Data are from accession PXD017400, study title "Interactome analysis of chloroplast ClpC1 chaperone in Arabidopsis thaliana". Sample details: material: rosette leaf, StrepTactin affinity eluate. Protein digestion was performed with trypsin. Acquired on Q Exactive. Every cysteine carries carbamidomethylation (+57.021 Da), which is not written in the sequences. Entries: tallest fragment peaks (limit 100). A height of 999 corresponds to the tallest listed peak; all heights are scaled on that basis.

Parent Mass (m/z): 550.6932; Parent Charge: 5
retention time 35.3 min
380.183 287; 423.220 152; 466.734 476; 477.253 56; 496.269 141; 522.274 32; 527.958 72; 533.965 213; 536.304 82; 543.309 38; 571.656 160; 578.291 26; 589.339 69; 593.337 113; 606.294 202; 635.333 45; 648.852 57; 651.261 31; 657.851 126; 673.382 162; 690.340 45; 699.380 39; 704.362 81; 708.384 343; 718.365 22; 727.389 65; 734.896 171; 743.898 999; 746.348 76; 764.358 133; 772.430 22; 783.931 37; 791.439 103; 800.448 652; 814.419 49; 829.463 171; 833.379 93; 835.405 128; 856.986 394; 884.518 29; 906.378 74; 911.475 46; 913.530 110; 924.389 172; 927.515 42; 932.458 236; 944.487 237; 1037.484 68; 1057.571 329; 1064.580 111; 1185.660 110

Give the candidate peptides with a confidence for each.
IHEPETGCLLIATEKLDGVHIFEK
Match confidence: 99%

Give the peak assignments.
423.220	y(3)
477.253	b(4)
496.269	y(13) 3+
533.965	y(14) 3+
536.304	y(4)
571.656	y(15) 3+
578.291	a(5)
593.337	y(10) 2+
606.294	b(5)
648.852	y(11)-H2O 2+
657.851	y(11) 2+
699.380	y(12)-H2O 2+
708.384	y(12) 2+
718.365	b(13) 2+
734.896	y(13)-H2O 2+
743.898	y(13) 2+
746.348	b(7)-H2O
764.358	b(7)
772.430	y(6)
791.439	y(14)-H2O 2+
800.448	y(14) 2+
829.463	y(7)
856.986	y(15) 2+
906.378	b(8)-H2O
913.530	y(16) 2+
924.389	b(8)
944.487	y(8)
1037.484	b(9)
1057.571	y(9)
1185.660	y(10)

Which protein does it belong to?
(thale cress) hypothetical protein (At3g29240, A0A384KBC8), residues 128 to 151.

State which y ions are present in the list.
y3, y4, y6, y7, y8, y9, y10, y11, y12, y13, y14, y15 and y16.

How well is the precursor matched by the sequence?
Theory gives m/z 550.6904; the error is then +5.1 ppm.